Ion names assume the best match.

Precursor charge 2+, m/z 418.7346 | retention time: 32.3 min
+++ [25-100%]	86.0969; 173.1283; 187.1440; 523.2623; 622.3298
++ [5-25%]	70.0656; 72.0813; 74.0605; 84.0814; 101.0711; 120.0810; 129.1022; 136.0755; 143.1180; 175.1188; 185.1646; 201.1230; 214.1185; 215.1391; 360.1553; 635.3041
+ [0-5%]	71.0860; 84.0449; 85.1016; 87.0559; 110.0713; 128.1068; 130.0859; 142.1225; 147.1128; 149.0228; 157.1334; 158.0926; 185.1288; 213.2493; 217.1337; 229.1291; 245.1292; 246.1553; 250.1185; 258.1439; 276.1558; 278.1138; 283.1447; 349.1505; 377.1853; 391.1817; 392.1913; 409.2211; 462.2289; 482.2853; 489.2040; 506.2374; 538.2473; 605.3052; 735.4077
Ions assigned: 175.1188 [y1 +R] | 246.1553 [y2 +A] | 409.2211 [y3 +Y] | 523.2623 [y4 +N] | 622.3298 [y5 +V] | 735.4077 [y6 +L] | 215.1391 [b2 +TL] | 158.0926 [y1-NH3] | 229.1291 [y2-NH3] | 392.1913 [y3-NH3] | 506.2374 [y4-NH3] | 605.3052 [y5-NH3] | 74.0605 [a1] | 187.1440 [a2] | 214.1185 [internal-VN] | 250.1185 [internal-NY-CO] | 278.1138 [internal-NY] | 349.1505 [internal-NYA] | 72.0813 [V immonium] | 86.0969 [L/I immonium] | 87.0559 [N immonium] | 136.0755 [Y immonium]
Sequences that fit:
  TLVNYAR (99%)
Formula: C37H61N11O11; Backbone bonds with an ion: 6 of 6; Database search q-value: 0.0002; Order taken from the database: none

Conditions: The sample comes from Dreissena polymorpha. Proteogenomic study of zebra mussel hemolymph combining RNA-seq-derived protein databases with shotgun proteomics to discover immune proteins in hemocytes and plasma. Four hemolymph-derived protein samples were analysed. The proteins had been digested by trypsin. Analysis was carried out on Q Exactive.